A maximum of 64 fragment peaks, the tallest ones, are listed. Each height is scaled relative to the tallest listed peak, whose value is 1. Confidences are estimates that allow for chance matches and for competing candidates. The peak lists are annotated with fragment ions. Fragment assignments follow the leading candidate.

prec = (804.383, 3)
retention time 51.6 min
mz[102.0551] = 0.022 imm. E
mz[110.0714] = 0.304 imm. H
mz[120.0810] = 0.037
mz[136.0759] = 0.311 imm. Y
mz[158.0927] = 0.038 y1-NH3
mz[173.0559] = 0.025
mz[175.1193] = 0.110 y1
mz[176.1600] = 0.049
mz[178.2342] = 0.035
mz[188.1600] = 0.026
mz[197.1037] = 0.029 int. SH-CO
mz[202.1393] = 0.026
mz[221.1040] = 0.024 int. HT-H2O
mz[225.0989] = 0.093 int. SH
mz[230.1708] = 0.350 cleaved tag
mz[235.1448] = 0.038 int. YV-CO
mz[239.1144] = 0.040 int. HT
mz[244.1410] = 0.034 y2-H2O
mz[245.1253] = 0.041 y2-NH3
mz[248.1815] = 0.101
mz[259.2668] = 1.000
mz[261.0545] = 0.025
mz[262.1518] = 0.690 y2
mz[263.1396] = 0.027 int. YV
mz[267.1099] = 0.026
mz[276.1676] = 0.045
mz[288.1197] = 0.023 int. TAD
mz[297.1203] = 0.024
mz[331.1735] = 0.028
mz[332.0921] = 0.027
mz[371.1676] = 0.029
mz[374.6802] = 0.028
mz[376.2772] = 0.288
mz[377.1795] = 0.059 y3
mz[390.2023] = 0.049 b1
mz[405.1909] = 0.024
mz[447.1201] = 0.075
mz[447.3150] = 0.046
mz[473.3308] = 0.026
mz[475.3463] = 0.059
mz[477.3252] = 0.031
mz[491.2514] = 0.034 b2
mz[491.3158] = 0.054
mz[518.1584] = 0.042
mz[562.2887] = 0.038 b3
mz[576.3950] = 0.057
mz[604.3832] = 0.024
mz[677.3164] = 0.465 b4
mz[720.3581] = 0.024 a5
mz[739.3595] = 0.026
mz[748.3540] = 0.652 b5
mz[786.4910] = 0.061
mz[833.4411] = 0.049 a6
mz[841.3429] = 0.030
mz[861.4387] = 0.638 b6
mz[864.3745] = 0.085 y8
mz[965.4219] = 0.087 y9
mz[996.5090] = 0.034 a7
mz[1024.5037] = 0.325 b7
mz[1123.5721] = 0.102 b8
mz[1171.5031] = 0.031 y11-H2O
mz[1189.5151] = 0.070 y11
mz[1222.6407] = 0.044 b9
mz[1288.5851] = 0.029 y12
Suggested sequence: (tmt)-C(cam)TADAIYVVSHTGETAEN(deam)SR
Certainty: 99%
Not ruled out: -
Modifications: a TMT 6/10/11-plex tag on the N-terminus, carbamidomethylation on C1 and deamidation on N18 | Monoisotopic mass: 2410.1274 Da | Backbone bonds with an ion: 14 of 19 | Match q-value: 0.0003 | Taxon: Bacillus subtilis | Observed mass: 2410.127 Da | Residues the ladder does not order: S10-H11, G13-E17

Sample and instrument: Material from Bacillus subtilis PY79 was analysed. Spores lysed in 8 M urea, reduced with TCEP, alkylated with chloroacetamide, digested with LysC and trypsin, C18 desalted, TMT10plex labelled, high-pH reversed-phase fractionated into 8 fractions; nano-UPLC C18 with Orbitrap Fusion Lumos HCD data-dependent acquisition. Sample conditions: strain: PY79; material: mature spores; extract: high pH reversed-phase peptide fraction; fraction: 1. Proteins were subjected to digestion with trypsin.